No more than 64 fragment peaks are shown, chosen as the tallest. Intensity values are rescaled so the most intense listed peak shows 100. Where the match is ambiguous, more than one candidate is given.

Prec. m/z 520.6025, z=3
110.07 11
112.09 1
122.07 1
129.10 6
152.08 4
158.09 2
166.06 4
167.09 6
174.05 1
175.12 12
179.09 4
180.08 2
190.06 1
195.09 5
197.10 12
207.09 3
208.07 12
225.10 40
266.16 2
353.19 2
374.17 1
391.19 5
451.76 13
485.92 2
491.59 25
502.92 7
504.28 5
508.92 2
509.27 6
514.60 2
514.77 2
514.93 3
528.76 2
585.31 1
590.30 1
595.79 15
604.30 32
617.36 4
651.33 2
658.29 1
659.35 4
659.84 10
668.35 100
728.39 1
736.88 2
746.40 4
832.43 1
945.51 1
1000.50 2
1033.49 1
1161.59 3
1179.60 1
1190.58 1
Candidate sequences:
  SHKW[Trp->Kynurenin]DRELISER (90%)
PTMs: oxidation to kynurenine on W4; Molecular formula: C66H106N22O22; Calculated monoisotopic mass: 1558.7852 Da; Intensity explained: 83%; Bonds covered: 10 of 11; Neutral mass: 1558.786 Da; Residues the ladder does not order: S10-E11
Marked peaks:
110.07  H immonium
112.09  R-NH3 immonium
158.09  y1-NH3
175.12  y1
197.10  a2
207.09  b2-H2O
225.10  b2
266.16  int(HK)
353.19  b3
374.17  y3-NH3
391.19  y3
451.76  y7++
491.59  y11+++
504.28  y4
509.27  y8++
514.60  prec-H2O+++
514.93  prec-NH3+++
528.76  b8++
585.31  b9++
590.30  int(KW[Trp->Kynurenin]DR)
595.79  y9-NH3++
604.30  y9++
617.36  y5
658.29  b5
659.35  y10-H2O++
659.84  y10-NH3++
668.35  y10++
728.39  y6-H2O
736.88  y11++
746.40  y6
1000.50  y8-NH3
1190.58  y9-NH3

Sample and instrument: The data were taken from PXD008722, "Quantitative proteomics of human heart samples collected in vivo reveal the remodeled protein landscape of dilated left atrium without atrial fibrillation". Sample source (organism): Homo sapiens. Recorded for this sample: material: right atrium biopsy; clinical group: mitral valve regurgitation; fraction: 4. Proteins were digested with trypsin. Instrument: Q Exactive; fragmentation: HCD.